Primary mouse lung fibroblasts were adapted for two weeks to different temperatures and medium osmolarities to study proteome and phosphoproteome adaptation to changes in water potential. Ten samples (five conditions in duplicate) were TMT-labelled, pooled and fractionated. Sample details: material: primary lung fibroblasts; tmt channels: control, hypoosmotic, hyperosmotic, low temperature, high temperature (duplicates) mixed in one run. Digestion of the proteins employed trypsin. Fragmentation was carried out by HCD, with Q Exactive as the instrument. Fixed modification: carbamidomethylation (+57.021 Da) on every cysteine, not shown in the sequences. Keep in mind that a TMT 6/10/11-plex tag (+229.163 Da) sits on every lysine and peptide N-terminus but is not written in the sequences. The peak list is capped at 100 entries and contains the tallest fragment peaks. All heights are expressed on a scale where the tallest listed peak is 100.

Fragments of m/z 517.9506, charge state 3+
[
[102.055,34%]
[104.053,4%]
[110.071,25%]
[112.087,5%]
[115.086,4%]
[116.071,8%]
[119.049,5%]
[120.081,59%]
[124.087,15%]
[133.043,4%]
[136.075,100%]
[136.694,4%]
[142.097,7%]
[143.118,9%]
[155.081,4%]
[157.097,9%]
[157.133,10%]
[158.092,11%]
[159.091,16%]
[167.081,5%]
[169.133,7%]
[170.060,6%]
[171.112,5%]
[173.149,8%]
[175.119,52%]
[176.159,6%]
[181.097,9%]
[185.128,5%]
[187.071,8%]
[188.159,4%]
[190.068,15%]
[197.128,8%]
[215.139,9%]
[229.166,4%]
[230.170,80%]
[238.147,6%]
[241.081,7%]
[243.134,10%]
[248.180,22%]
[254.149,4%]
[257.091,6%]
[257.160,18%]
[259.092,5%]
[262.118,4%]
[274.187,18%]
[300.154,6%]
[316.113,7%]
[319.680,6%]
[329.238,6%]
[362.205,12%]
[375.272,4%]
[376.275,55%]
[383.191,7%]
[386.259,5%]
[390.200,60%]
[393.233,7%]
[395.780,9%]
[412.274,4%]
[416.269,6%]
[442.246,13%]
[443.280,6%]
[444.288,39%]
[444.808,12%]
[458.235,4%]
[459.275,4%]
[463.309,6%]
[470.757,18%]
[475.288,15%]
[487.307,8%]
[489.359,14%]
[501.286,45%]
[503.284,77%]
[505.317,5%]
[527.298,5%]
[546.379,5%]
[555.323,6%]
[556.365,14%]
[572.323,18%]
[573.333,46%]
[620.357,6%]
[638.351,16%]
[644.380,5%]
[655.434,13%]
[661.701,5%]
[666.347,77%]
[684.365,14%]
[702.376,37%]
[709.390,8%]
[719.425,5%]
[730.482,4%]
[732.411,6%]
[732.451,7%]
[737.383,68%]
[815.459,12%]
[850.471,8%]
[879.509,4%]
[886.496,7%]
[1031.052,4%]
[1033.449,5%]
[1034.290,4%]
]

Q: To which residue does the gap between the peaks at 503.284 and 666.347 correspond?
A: The match is tyrosine (Y): gap 163.063, residue mass 163.063.

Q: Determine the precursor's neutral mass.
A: The calculation (m/z − 1.00728) × 3 returns 1550.830 Da.

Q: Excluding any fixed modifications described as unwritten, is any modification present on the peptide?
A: None to report.

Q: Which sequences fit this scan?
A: CLYALEEGIVR
Estimated confidence: near certain

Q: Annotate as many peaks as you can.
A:
- 102.055: imm(E)
- 112.087: imm(R-NH3)
- 133.043: imm(C(cam))
- 136.075: imm(Y)
- 143.118: internal-GI-CO
- 157.133: internal-AL-CO
- 158.092: y1-NH3
- 171.112: internal-GI
- 175.119: y1
- 185.128: internal-AL
- 187.071: internal-EG
- 215.139: internal-LE-CO
- 230.170: cleaved tag
- 241.081: internal-EE-H2O
- 243.134: internal-LE
- 257.160: y2-NH3
- 259.092: internal-EE
- 274.187: y2
- 300.154: internal-EGI
- 316.113: internal-EEG
- 362.205: a1
- 390.200: b1
- 444.288: y4
- 475.288: a2
- 503.284: b2
- 555.323: y5-H2O
- 573.333: y5
- 638.351: a3
- 666.347: b3
- 684.365: y6-H2O
- 702.376: y6
- 709.390: a4
- 737.383: b4
- 815.459: y7
- 850.471: b5
- 886.496: y8

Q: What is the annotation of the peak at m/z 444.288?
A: The peak at m/z 444.288 is assigned to y4, which represents the last 4 residues (GIVR), charge 1+.

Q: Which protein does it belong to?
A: Large ribosomal subunit protein bL27m (Mrpl27, Q99N92), residues 88 to 98.

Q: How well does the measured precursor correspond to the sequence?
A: Calculation gives m/z 517.9516, hence an error of -1.9 ppm.